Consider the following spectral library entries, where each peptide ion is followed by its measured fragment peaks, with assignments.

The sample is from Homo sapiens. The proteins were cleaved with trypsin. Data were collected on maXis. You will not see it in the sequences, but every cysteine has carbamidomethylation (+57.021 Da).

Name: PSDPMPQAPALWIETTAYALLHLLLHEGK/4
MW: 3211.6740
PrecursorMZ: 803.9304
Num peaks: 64
321.646 29
333.169 28
397.181 76
452.219 62 y4-H2O
461.723 29
466.238 33
468.257 33
470.240 38 y4
510.201 30 b5-H2O
528.211 429 b5
530.313 32 y9^2
578.329 57 int. PQAPAL
581.331 46
583.322 63 y5
596.269 113
613.365 27 y11-H2O^2
696.406 37 y6
704.411 85
753.320 174 b7
764.410 32
791.438 89
806.413 35
807.348 27 b8-NH3
809.477 52 y7
811.433 31
824.361 579 b8
896.167 62
897.493 34
946.534 54 y8
962.546 50
992.451 211 b10
1006.516 42
1046.571 42
1051.558 42
1059.636 31 y9
1060.615 64
1087.526 50 b11-H2O
1105.536 251 b11
1112.624 56
1134.562 33
1147.141 92
1172.726 49 y10
1196.171 49
1243.755 35 y11
1291.620 208 b12
1357.652 29
1405.755 60
1406.813 185 y12
1477.850 110 y13
1578.914 202 y14
1679.952 314 y15
1718.852 32
1790.962 113 y16-H2O
1808.985 588 y16
1904.068 34 y17-H2O
1922.075 408 y17
2074.148 46
2092.175 44
2108.145 709 y18
2220.249 218
2389.331 999 y21
2393.316 56
2460.373 212 y22
2588.447 40 y23
ID confidence: high